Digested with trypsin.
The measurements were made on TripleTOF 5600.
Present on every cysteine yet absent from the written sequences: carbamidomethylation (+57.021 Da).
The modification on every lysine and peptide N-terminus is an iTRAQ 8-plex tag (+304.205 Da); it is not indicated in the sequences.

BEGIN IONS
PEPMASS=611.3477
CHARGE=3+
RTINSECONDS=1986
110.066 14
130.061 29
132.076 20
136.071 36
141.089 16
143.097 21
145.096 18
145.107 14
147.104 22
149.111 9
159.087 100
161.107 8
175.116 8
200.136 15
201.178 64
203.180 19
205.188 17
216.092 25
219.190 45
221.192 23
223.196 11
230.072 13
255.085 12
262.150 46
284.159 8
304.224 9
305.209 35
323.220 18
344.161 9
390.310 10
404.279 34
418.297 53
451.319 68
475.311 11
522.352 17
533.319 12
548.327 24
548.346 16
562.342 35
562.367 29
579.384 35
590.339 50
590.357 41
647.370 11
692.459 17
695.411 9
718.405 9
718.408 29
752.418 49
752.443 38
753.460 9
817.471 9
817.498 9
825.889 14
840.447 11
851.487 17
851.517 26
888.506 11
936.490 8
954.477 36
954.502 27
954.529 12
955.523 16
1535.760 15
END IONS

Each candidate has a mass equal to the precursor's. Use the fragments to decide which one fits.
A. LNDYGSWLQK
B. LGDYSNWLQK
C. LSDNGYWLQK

Candidate B: LGDYSNWLQK. b and y ions matched in the spectrum: 6 for A, 8 for B and 5 for C.

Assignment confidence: very high
Marked peaks: y1 at 451.319 | b1 at 418.297 | b3 at 590.339 | b6 at 954.477 | a3 at 562.342 | y2 at 579.384 | y3 at 692.459 | b5 at 840.447 | b2 at 475.311 | b6-H2O at 936.490